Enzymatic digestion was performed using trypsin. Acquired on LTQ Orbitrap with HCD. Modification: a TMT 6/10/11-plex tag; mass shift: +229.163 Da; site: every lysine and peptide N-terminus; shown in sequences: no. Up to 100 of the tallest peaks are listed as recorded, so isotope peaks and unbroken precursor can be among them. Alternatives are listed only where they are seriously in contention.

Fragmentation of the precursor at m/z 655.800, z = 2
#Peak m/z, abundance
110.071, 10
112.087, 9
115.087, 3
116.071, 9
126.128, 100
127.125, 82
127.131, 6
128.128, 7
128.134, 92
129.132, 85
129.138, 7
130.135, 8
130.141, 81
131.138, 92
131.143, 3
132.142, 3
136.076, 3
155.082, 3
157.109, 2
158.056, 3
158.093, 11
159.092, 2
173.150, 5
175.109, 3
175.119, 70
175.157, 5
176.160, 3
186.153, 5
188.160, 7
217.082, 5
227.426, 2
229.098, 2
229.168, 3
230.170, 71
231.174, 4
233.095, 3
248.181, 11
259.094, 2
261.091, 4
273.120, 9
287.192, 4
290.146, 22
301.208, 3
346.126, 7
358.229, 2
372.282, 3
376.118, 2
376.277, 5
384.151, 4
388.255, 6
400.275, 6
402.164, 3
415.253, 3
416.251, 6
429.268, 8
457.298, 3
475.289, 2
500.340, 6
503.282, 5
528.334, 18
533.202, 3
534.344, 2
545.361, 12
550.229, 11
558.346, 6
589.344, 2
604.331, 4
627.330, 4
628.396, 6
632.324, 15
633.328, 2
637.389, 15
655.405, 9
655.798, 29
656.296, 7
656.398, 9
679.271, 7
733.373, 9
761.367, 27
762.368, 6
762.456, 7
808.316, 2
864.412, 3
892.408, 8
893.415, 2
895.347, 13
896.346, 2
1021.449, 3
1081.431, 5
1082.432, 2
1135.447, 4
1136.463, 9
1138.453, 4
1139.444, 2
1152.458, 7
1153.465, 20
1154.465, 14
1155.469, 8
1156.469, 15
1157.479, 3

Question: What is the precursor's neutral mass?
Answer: The calculation (m/z − 1.00728) × 2 returns 1309.585 Da.

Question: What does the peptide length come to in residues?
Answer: Length: 8 residues.

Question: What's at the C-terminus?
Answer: That is arginine (R).

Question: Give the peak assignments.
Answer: y1 = 175.12, y2 = 290.15, y4 = 550.23, y5 = 679.27, y6 = 808.32, y7 = 895.35, b1 = 416.25, b2 = 503.28, b3 = 632.32, b4 = 761.37, b5 = 892.41, b6 = 1021.45, y1-H2O = 157.11, y1-NH3 = 158.09, y2-NH3 = 273.12, y3-NH3 = 402.16, y4-NH3 = 533.20, a1 = 388.26, a2 = 475.29, a3 = 604.33, a4 = 733.37, a5 = 864.41, prec²⁺ = 655.80, SEE internal = 346.13, MED internal = 376.12, imm(R-NH3) = 112.09, imm(W) = 159.09, intact tag = 230.17, tag reporter = 126.13, tag reporter = 127.13, tag reporter = 127.13, tag reporter = 128.13, tag reporter = 128.13, tag reporter = 129.13, tag reporter = 129.14, tag reporter = 130.14, tag reporter = 130.14, tag reporter = 131.14, tag reporter = 131.14, tag reporter 13C = 132.14, intact tag 13C = 231.17, b3 13C = 633.33, prec²⁺ 13C = 656.30, b4 13C = 762.37, b5 13C = 893.42, y7 13C = 896.35

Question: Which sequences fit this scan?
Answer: {"WSEEMEDR": "near certain"}

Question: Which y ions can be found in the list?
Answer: y1, y2, y4, y5, y6 and y7.

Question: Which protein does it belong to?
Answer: Ribonuclease inhibitor (RNH1, P13489), residues 439 to 446.

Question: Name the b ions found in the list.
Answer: b1, b2, b3, b4, b5 and b6.

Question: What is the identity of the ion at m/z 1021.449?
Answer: Assignment for m/z 1021.449: b6, i.e. the first 6 residues (WSEEME), charge 1+.